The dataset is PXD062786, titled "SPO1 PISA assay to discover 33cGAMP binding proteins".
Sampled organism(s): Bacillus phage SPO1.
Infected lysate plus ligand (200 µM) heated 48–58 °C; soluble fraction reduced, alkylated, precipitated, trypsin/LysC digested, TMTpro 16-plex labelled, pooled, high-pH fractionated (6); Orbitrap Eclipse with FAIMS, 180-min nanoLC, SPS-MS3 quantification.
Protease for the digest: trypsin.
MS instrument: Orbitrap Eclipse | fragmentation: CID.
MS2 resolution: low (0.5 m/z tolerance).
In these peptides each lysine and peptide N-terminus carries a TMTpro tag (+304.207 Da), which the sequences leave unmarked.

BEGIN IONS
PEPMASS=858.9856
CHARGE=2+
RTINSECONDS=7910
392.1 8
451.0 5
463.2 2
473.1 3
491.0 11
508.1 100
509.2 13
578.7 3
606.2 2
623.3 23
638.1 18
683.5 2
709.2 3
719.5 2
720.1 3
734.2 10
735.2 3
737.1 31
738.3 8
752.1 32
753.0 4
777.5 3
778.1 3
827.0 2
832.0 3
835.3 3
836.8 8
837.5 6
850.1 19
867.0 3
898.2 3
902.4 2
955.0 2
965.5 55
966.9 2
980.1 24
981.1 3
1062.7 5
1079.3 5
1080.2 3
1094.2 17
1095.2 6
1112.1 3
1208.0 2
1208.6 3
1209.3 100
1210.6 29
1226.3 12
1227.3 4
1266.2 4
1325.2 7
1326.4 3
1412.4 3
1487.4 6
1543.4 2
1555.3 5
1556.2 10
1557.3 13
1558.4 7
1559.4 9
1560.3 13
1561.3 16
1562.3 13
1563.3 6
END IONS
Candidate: SVFVLDEN[+0.9840]GK (very likely, 95%)
Monoisotopic mass: 1715.9591 Da | Precursor error: -1.4 ppm | Intensity explained: 69% | Backbone bonds with an ion: 9 of 9 | Measured neutral mass: 1715.957 Da
Assigned peaks: 392.1 is b(1); 451.0 is y(1); 463.2 is a(2); 473.1 is b(2)-H2O; 491.0 is b(2); 508.1 is y(2); 509.2 is y(2) iso1; 623.3 is y(3); 638.1 is b(3); 709.2 is a(4); 734.2 is y(4)-H2O; 737.1 is b(4); 738.3 is b(4) iso1; 752.1 is y(4); 753.0 is y(4) iso1; 867.0 is y(5); 965.5 is b(6); 980.1 is y(6); 981.1 is y(6) iso1; 1079.3 is y(7); 1080.2 is y(7) iso1; 1094.2 is b(7); 1095.2 is b(7) iso1; 1209.3 is b(8); 1226.3 is y(8); 1227.3 is y(8) iso1; 1266.2 is b(9)